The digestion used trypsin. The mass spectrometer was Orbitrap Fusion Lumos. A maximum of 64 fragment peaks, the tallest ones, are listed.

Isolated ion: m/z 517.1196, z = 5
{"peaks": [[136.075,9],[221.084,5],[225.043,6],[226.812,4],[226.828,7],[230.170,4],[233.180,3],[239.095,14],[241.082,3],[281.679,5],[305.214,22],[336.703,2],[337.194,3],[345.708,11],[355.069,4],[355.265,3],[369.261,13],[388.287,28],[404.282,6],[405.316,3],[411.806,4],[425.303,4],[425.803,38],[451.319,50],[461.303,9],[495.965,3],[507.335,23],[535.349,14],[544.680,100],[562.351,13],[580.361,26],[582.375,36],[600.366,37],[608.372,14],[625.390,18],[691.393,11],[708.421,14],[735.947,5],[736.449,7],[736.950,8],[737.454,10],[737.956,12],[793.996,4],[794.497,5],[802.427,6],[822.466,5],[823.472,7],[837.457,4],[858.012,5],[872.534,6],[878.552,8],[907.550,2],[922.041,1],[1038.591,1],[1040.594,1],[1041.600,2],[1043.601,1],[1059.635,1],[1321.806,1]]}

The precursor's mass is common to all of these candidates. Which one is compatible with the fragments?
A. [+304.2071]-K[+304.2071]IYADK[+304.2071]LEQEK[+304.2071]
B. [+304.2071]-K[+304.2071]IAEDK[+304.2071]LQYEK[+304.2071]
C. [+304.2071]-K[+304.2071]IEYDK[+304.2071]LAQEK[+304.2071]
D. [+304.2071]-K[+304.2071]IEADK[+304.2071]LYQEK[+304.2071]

Final answer: A, [+304.2071]-K[+304.2071]IYADK[+304.2071]LEQEK[+304.2071]. Matches among the b and y ions: 11 for A, 4 for B, 6 for C and 6 for D.

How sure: secure
Interpreted peaks:
544.680: b6+++
451.319: y1+
425.803: b2++
600.366: b5++
582.375: b7+++
580.361: y2+
507.335: b3++
305.214: tag ion
625.390: b8+++
708.421: y3+
369.261: b1++
562.351: y2-H2O+
345.708: y3-H2O++
691.393: y3-NH3+
136.075: imm(Y)
281.679: y2-H2O++
837.457: y4+